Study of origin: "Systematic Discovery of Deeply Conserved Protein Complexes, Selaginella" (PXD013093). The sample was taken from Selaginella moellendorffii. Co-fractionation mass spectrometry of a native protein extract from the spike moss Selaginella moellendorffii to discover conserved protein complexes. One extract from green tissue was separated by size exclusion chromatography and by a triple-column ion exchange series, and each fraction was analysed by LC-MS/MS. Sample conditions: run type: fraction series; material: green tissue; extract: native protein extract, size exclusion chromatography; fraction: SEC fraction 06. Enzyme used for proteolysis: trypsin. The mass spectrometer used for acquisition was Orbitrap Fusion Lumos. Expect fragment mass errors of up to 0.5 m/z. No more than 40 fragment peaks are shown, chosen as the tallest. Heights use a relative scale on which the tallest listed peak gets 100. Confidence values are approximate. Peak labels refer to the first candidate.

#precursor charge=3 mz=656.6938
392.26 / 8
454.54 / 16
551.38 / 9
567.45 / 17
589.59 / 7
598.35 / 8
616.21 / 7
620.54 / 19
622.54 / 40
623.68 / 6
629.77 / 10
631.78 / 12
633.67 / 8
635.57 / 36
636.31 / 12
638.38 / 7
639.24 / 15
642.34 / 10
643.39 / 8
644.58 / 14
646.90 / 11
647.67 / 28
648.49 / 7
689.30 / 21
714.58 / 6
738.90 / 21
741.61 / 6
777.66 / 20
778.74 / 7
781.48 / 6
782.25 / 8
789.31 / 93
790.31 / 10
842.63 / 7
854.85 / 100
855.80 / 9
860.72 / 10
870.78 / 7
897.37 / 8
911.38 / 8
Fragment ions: y(15)++ (854.85), y(14)++ (789.31), y(11)-H2O++ (622.54), y(13)++ (738.90), b(6)-H2O or y(12)++ (689.30), y(7) (777.66), y(5) (567.45), y(11)++ (631.78), b(16)++ (897.37), b(3) (392.26), y(7) 13C (778.74)
Peptide candidates:
1. M[+15.9949]LMTVDENLKPLPVPVR (85%)
2. MLM[+15.9949]TVDENLKPLPVPVR (15%)
Elemental formula: C87H150N22O25S2
Theoretical neutral mass: 1967.0584 Da
Precursor error: +0.6 ppm
Bond coverage: 7 of 16
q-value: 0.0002